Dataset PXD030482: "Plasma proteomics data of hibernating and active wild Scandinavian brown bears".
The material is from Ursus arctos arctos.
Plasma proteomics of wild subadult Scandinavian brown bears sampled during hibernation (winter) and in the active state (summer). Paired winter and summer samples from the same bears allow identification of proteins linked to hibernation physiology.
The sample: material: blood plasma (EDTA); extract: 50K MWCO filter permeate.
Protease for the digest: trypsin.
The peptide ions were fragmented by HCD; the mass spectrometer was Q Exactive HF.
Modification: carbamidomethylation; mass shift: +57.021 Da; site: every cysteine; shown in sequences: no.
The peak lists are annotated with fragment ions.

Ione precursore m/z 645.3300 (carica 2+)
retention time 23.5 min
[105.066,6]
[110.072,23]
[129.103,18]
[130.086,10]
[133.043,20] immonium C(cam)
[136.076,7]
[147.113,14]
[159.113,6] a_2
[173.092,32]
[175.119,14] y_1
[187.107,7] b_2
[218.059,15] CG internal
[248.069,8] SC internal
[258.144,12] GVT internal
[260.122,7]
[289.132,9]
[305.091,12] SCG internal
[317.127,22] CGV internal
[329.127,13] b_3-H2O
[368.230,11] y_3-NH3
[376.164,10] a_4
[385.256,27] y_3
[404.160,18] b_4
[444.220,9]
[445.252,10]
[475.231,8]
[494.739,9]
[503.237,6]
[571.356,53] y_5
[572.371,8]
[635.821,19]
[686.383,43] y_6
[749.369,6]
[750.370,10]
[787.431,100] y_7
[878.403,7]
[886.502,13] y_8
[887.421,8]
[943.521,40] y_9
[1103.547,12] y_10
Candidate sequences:
1) VSCGVTN[Deamidated]SVPIR, 0.99
PTMs: deamidation on N7
Theoretical neutral mass: 1288.6445 Da
Precursor error: +0.7 ppm
Bonds covered: 8 of 11
Observed mass: 1288.645 Da
Order not shown by the fragments: V1-S2, S8-V9, P10-I11